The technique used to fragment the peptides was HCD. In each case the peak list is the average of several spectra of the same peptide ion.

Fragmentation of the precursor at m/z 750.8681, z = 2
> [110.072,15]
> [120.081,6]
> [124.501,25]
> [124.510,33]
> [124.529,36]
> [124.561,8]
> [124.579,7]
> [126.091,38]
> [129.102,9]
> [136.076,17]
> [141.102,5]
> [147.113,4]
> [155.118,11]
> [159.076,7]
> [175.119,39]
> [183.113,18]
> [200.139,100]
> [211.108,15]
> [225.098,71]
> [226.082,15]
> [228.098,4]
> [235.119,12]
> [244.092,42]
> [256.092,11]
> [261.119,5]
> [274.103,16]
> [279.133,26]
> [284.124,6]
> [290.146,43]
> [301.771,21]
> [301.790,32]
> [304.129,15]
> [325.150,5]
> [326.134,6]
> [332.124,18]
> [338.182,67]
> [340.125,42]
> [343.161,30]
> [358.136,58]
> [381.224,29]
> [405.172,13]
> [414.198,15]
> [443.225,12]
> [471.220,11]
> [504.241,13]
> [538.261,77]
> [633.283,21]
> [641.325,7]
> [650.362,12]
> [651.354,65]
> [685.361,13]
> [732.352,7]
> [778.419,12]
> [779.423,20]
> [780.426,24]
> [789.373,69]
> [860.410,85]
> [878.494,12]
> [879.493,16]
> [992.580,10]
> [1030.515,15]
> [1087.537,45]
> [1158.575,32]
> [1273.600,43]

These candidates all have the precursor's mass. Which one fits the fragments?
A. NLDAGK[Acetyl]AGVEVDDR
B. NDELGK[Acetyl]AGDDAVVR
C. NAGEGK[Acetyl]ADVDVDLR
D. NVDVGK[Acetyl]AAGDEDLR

A, namely NLDAGK[Acetyl]AGVEVDDR. Per candidate, the matched b and y ions number 16 for A, 2 for B, 1 for C and 1 for D.

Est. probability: 99%
Fragment assignments:
- a2, 200.14
- y8, 860.41
- y7, 789.37
- y10, 1087.54
- y2, 290.15
- y12, 1273.60
- internal DAG, 244.09
- y1, 175.12
- imm K(ac)-NH3, 126.09
- y11, 1158.58
- b3, 343.16
- y5, 633.28
- y9, 1030.52
- b2-NH3, 211.11
- b4, 414.20
- y4, 504.24
- y3, 405.17
- a5, 443.23
- b5, 471.22
- b6, 641.33
- y6, 732.35
- b3-NH3, 326.13
- b3-H2O, 325.15